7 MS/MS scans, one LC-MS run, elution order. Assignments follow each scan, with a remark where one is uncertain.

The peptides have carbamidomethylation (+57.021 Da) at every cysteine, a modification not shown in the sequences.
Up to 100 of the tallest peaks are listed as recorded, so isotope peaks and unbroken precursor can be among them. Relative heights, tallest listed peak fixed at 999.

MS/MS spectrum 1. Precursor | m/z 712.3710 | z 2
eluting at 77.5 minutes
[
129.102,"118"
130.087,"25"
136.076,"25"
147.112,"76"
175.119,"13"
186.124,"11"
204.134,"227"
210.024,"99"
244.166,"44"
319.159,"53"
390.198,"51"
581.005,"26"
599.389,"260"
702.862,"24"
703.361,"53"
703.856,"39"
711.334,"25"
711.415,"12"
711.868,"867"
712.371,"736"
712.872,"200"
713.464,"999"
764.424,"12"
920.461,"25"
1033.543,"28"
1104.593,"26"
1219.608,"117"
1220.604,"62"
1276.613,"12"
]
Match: RQGSQLSYLADGK via the M+1 peak
Match confidence: 85%
Could also be: RQGSQVTYLADGK via the M+1 peak, probability 5%
Mods: none | Backbone bonds with an ion: 5 of 12 | Order taken from the database: R1-Y8
Fragment annotation, taking the likeliest candidate: 129.102: y1-H2O; 130.087: y1-NH3; 136.076: imm Y; 147.112: y1; 186.124: y2-H2O; 204.134: y2; 319.159: y3; 390.198: y4; 702.862: precursor-H2O++; 703.361: precursor-NH3++; 711.868: precursor++; 712.371: precursor++ M+1; 712.872: precursor++ M+2; 920.461: b8; 1033.543: b9; 1104.593: b10; 1219.608: b11; 1220.604: b11 M+1; 1276.613: b12

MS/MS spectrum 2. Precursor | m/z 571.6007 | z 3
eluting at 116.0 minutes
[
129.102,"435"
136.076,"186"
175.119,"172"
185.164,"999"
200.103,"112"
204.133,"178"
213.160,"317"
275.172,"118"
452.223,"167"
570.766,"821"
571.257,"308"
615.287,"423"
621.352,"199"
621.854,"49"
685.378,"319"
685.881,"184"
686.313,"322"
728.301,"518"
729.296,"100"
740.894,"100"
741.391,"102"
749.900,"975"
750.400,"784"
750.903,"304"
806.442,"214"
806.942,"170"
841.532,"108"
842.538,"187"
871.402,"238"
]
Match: HCSLTEIGQAYYNR via the M+1 peak
Match confidence: 90%
Mods: only the fixed ones | Backbone bonds with an ion: 5 of 13 | Order taken from the database: H1-E6, G8-A10, Y12-N13
Fragment annotation: 136.076: imm Y; 175.119: y1; 452.223: y3; 615.287: y4; 728.301: b6; 871.402: y7

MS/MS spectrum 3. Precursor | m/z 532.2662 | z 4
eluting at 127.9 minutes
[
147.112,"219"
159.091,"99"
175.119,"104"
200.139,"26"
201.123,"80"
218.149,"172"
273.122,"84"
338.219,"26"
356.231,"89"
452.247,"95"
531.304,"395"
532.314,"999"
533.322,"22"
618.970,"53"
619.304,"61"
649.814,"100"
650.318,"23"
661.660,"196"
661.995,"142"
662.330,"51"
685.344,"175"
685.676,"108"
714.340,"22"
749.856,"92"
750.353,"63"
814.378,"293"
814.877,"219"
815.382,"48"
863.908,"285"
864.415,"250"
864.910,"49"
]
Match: AAGAKVEAEWNQRFDAYAK via the M+1 peak
Match confidence: 98%
Mods: none | Backbone bonds with an ion: 11 of 18 | Order taken from the database: G3-A4, A8-E9, W10-R13, F14-D15, A16-Y17
Fragment annotation: 147.112: y1; 159.091: imm W; 200.139: y2-H2O; 201.123: y2-NH3; 218.149: y2; 452.247: y4; 618.970: y15+++; 619.304: y15+++ M+1; 649.814: y10++; 650.318: y10++ M+1; 661.660: y17+++; 661.995: y17+++ M+1; 662.330: y17+++ M+2; 685.344: y18+++; 685.676: y18+++ M+1; 714.340: y6; 749.856: y12++; 750.353: y12++ M+1; 814.378: y13++; 814.877: y13++ M+1; 815.382: y13++ M+2; 863.908: y14++; 864.415: y14++ M+1; 864.910: y14++ M+2

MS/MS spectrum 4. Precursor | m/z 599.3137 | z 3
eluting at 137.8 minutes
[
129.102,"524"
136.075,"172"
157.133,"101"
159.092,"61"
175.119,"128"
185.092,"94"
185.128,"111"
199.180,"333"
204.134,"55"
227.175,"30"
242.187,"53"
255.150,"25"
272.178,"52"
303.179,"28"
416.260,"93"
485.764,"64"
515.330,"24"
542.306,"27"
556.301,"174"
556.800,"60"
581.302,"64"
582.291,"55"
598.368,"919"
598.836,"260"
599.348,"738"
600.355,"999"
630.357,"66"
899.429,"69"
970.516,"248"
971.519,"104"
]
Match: KTLGLDGSETYDVLGAR via the M+1 peak
Match confidence: 45%
Could also be: KTLGLDGSETYDVIGAR via the M+1 peak, probability 45%
Fragment annotation, taking the likeliest candidate: 136.075: imm Y; 175.119: y1; 303.179: y3; 416.260: y4; 515.330: y5; 630.357: y6

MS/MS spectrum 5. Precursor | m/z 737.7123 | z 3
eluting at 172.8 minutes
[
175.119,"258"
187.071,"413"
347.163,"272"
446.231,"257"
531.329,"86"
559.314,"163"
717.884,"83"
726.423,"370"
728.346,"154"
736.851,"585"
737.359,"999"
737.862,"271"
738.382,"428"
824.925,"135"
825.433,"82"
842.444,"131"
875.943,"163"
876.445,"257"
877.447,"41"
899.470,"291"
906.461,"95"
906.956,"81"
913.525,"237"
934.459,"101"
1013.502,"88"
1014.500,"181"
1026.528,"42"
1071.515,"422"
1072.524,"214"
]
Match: ALKQDLQNDLGDGPWLVGDR via the M+1 peak
Match confidence: 99%
Mods: none | Backbone bonds with an ion: 10 of 19 | Order taken from the database: A1-L2, K3-D9, P14-W15, G18-D19
Fragment annotation: 175.119: y1; 347.163: y3; 446.231: y4; 559.314: y5; 842.444: y7; 899.470: y8; 1013.502: y18++; 1014.500: y9; 1026.528: b9; 1071.515: y10; 1072.524: y10 M+1

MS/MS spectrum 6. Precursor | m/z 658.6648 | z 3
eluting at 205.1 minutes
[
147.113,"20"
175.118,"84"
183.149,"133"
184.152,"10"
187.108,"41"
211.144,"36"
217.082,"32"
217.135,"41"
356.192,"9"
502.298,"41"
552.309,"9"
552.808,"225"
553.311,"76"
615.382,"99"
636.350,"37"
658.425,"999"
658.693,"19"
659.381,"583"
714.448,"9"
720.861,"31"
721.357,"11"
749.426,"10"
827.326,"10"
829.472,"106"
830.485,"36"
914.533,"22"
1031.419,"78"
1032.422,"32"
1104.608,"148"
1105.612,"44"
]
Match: DESMHLNFGIDVINQIK via the M+1 peak
Match confidence: 90%
Mods: none | Backbone bonds with an ion: 7 of 16 | Order taken from the database: D1-N7, F8-G9, N14-I16
Fragment annotation: 147.113: y1; 217.082: a2; 356.192: INQ internal; 502.298: y4; 615.382: y5; 714.448: y6; 827.326: b7; 829.472: y7; 1031.419: b9; 1032.422: b9 M+1

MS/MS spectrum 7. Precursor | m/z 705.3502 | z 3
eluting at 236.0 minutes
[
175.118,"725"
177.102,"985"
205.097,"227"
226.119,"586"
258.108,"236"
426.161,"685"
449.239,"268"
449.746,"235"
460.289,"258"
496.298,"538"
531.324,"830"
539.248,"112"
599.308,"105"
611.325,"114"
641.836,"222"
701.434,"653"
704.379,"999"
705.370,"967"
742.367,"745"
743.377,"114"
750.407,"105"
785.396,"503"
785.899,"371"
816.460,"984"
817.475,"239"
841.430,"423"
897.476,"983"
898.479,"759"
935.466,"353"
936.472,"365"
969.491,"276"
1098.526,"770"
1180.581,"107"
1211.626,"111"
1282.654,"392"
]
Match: GFGGPQGMVAIEQVMDHIAR via the M+1 peak
Match confidence: 99%
Mods: none | Backbone bonds with an ion: 11 of 19 | Order taken from the database: G1-F2, G3-Q6, G7-V9, H17-A19
Fragment annotation: 175.118: y1; 177.102: a2; 205.097: b2; 226.119: PQ internal; 258.108: EQ internal; 496.298: y4; 611.325: y5; 641.836: y11++; 742.367: y6; 743.377: y6 M+1; 785.396: y14++; 785.899: y14++ M+1; 841.430: y7; 969.491: y8; 1098.526: y9; 1211.626: y10; 1282.654: y11

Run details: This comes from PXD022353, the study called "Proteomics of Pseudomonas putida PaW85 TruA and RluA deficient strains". Organism of origin: Pseudomonas putida KT2440. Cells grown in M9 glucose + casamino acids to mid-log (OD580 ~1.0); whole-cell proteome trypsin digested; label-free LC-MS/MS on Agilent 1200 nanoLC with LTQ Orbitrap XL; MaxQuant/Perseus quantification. Sample details: strain: PaW85 (KT2440 isogenic); material: whole cells; genotype: wild type; medium: M9 glucose + casamino acids; time: mid-log phase. For digestion, trypsin was used. What were the spectra measured on? LTQ Orbitrap XL.